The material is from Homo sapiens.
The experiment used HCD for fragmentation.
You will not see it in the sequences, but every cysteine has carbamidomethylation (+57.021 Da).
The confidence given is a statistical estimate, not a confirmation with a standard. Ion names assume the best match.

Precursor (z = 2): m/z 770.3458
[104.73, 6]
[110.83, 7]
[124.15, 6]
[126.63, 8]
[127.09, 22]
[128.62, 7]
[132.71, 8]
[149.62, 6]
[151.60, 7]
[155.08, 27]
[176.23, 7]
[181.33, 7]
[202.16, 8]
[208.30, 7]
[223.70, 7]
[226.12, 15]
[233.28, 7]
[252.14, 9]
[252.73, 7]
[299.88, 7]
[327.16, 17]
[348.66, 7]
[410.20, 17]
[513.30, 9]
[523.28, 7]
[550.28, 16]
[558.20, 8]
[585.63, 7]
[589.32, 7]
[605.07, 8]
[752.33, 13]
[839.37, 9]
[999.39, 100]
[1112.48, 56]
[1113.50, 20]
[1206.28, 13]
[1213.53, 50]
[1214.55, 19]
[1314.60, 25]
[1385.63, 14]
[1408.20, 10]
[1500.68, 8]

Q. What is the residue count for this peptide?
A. It has 14 residues.

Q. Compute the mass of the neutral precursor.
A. The expression (m/z − 1.00728) × 2 evaluates to 1538.677 Da.

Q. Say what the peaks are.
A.
550.28 y4
752.33 y6
839.37 y7
999.39 y8
1112.48 y9
1213.53 y10
1314.60 y11
1385.63 y12
155.08 b2
226.12 b3
327.16 b4
410.20 b5-H2O
523.28 b6-H2O
127.09 a2

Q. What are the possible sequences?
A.
- GPATTICSSDKSCR 99%

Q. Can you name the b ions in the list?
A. b2, b3 and b4.